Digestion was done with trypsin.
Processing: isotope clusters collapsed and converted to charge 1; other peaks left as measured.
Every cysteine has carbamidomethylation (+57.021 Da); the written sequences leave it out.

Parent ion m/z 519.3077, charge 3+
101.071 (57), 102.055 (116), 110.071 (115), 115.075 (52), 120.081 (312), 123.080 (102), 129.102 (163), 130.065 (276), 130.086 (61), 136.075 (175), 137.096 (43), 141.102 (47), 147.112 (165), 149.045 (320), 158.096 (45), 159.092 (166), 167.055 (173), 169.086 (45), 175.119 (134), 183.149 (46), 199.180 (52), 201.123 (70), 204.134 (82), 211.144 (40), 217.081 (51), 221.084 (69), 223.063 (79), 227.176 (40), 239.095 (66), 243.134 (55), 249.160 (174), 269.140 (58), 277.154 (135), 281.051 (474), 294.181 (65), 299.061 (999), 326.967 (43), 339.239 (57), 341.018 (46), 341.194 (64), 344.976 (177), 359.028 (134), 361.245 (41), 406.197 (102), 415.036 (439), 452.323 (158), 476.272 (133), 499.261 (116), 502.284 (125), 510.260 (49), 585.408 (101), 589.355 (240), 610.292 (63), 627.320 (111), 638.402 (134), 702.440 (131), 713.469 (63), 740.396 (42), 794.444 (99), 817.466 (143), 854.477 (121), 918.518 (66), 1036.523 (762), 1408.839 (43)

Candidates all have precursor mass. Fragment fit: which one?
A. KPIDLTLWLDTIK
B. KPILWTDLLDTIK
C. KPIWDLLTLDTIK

B, which is KPILWTDLLDTIK.

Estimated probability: 0.99
Identified fragments: y1-H2O 129.102, y1-NH3 130.086, y1 147.112, imm W 159.092, b3 339.239, y3 361.245, b4 452.323, y4 476.272, y5 589.355, b5 638.402, y6 702.440, y7 817.466, b7 854.477, y8 918.518